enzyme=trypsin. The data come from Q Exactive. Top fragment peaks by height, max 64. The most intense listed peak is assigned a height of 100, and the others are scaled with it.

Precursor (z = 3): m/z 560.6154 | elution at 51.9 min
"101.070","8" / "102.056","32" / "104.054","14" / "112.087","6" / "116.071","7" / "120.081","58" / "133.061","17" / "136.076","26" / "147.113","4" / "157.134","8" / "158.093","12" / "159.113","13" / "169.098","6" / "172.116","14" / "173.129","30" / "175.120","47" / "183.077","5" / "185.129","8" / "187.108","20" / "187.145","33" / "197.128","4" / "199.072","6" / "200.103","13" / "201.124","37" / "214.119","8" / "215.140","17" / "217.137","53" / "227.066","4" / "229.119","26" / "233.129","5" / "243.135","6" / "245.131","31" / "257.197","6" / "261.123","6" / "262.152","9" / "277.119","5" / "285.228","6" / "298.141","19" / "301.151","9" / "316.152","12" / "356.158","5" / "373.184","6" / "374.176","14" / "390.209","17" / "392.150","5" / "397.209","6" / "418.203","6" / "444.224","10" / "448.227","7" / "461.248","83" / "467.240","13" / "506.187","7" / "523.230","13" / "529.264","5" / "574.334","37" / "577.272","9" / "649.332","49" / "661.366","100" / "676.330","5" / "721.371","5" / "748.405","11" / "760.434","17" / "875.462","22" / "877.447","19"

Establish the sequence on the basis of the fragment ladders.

The precursor ion at m/z 560.6154 carries charge 3+, so its neutral mass is 1678.824 Da.

y series, C-terminal end first, starting from the mass of water plus a proton (19.018):
y1 175.120: +156.102 = R
y2 262.152: +87.032 = S
y3 390.209: +128.057 = Q
y4 461.248: +71.039 = A
y5 574.334: +113.086 = L/I
y6 661.366: +87.032 = S
y7 760.434: +99.068 = V
y8 875.462: +115.028 = D
End of the y ladder to MH+: 804.37 = a gap, not read here

We read the b series from the N-terminus, starting from a proton (1.007):
b2 229.119: +228.112 = a gap that may be D + L/I, or E + V, or M + P (this step gives no order)
b3 316.152: +87.033 = S
b5 529.264: +213.112 = a gap that may be G + R, or N + V (this step gives no order)
b6 676.330: +147.066 = F

The complement of y 875.462 lies 129.05 from b 676.330: E

These singly charged ions give only part of the sequence: {228.112}S{213.112}FEDVSLAQSR. Read L as L or I.

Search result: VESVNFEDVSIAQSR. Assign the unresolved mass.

VE accounts for the 228.112 gap (calc. 228.111).
VN accounts for the 213.112 gap (calc. 213.111).
Calculated mass 1678.816 Da; observed 1678.824 Da.

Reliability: almost certain, 99%
Marked peaks: 101.070 is imm Q, 102.056 is imm E, 112.087 is imm R-NH3, 120.081 is imm F, 157.134 is int(IA-CO), 158.093 is y1-NH3, 159.113 is int(SV-CO), 169.098 is int(SV-H2O), 175.120 is y1, 185.129 is int(IA), 187.108 is int(SV), 200.103 is int(AQ), 201.124 is a2, 214.119 is int(VN), 229.119 is b2, 262.152 is y2, 277.119 is int(FE), 298.141 is b3-H2O, 301.151 is int(SVN), 316.152 is b3, 373.184 is y3-NH3, 390.209 is y3, 392.150 is int(FED), 397.209 is b4-H2O, 444.224 is y4-NH3, 461.248 is y4, 506.187 is int(NFED), 529.264 is b5, 574.334 is y5, 661.366 is y6, 676.330 is b6, 760.434 is y7, 875.462 is y8